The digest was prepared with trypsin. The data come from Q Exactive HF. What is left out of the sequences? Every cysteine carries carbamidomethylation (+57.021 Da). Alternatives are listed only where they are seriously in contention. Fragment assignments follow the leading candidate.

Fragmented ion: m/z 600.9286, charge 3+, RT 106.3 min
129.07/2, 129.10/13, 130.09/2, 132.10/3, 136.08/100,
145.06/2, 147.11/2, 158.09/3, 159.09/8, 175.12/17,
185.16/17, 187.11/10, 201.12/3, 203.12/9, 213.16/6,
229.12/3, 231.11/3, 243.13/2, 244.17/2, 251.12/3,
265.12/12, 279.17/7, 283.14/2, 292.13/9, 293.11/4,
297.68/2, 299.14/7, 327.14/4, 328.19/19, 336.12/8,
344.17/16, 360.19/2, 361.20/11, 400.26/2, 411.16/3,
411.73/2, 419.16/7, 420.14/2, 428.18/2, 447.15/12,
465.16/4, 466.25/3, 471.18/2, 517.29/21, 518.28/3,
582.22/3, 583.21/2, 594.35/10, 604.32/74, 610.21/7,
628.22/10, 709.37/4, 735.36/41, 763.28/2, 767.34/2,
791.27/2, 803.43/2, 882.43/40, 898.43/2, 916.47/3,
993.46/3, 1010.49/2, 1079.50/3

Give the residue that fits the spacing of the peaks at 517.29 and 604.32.
Observed difference: 87.03. Matching residue: serine (S). Residue mass: 87.03.

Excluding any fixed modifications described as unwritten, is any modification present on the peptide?
Yes, the following: deamidation on N3.

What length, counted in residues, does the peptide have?
Number of residues: 14.

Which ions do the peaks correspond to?
y1 (175.12), y2 (361.20), y4 (517.29), y5 (604.32), y6 (735.36), y7 (882.43), y8 (1010.49), b2 (293.11), b4 (465.16), b5 (628.22), y1-NH3 (158.09), y2-NH3 (344.17), y8-NH3 (993.46), b4-H2O (447.15), b5-H2O (610.21), a2 (265.12), internal SG (145.06), internal YQ (292.13), internal N(+0.98)GY (336.12), Imm-Y (136.08), Imm-W (159.09)

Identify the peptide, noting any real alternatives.
YEN(+0.98)GYYQFMSGVWR, 0.98

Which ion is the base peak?
At m/z 136.08 the ion is Imm-Y, which denotes the immonium ion of tyrosine.

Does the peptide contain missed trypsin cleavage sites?
No missed cleavages.

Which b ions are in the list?
b2, b4 and b5.